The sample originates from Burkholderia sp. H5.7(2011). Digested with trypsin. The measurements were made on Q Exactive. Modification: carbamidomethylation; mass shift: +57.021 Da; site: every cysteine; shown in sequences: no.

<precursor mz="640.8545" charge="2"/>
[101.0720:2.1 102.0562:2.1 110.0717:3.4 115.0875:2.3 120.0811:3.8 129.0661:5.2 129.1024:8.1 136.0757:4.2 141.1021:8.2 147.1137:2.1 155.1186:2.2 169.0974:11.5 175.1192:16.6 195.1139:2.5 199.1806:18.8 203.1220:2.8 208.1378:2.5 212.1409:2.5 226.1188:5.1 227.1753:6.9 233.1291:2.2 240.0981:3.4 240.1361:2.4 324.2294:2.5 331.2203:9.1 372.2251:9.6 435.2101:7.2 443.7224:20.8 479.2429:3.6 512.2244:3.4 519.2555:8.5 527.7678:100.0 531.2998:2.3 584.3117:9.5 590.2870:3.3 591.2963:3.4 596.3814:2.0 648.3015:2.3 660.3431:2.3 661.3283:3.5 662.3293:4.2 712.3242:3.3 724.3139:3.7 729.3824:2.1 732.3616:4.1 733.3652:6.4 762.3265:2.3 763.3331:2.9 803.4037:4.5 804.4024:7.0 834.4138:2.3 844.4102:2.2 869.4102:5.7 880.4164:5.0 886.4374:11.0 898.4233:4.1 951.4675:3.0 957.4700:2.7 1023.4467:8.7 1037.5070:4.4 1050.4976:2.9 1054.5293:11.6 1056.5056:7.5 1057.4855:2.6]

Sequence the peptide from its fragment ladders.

Precursor m/z 640.8545 at 2+ works out to 1279.694 Da neutral mass.

y ladder, starting at 19.018 for water plus a proton, read from the C-terminus:
y1 175.1192: +156.1014 = R
y2 331.2203: +156.1011 = R
y4 531.2998: +200.0795 = a gap (could be A + E, in either order)
y5 660.3431: +129.0433 = E
y7 886.4374: +226.0943 = a gap (could be E + P, in either order)
y8 957.4700: +71.0326 = A
y9 1054.5293: +97.0593 = P
What remains between the final y ion and the whole peptide (MH+)? 226.17 = maybe L/I + L/I

The b series goes from the N-terminus, and its starting value is a proton (1.007):
b2 227.1753: +226.1680 = maybe L/I + L/I
b3 324.2294: +97.0541 = P

These steps get as far as [226.1680]PA[226.0943]E[200.0795]RR, leaving the gaps open.

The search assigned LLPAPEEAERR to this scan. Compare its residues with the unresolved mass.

LL weighs 226.168, for the gap of 226.1680.
PE weighs 226.095, for the gap of 226.0943.
AE weighs 200.080, for the gap of 200.0795.
The whole peptide comes to 1279.688 Da, against 1279.694 measured.

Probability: 99%
Peak labels:
527.7678 → y9 2+
443.7224 → y7 2+
199.1806 → a2
175.1192 → y1
1054.5293 → y9
169.0974 → internal PA
886.4374 → y7
584.3117 → y10 2+
331.2203 → y2
519.2555 → y9-NH3 2+
141.1021 → internal PA-CO
435.2101 → y7-NH3 2+
227.1753 → b2
869.4102 → y7-NH3
1037.5070 → y9-NH3
479.2429 → y8 2+
712.3242 → internal PEEAER
957.4700 → y8
324.2294 → b3
531.2998 → y4
660.3431 → y5
102.0562 → imm. E